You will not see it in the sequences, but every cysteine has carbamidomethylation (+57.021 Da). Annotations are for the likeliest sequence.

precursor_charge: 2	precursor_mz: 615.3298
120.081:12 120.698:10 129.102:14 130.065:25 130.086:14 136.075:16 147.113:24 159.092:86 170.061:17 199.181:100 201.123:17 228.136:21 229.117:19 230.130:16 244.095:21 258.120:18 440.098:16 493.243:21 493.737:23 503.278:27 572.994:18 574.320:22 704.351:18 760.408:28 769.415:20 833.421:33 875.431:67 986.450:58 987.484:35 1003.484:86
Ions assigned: 147.11 [y1], 503.28 [y4], 574.32 [y5], 760.41 [y6], 875.43 [y7], 1003.48 [y8], 129.10 [y1-H2O], 130.09 [y1-NH3], 986.45 [y8-NH3], 493.24 [y8-H2O(2+)], 493.74 [y8-NH3(2+)], 199.18 [a2], 228.14 [internal LN], 244.10 [internal QD], 159.09 [immonium W]
ID: LLQDWALNEK
Confidence in the match: 0.99
Not ruled out: none in contention
PTMs: none
Molecular formula: C56H88N14O17
Mass error: -0.1 ppm
Cleavages seen: 6 of 9
Precursor neutral mass: 1228.645 Da
Residues whose order the peaks leave open: L7-E9

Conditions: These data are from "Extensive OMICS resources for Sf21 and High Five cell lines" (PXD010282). Species listed for the study: Spodoptera frugiperda and Trichoplusia ni. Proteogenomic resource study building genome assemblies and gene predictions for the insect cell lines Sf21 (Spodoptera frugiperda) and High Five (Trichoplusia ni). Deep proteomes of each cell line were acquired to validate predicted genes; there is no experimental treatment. The protease here was trypsin. Fragment m/z values are singly charged equivalents where a charge could be assigned, and as recorded otherwise.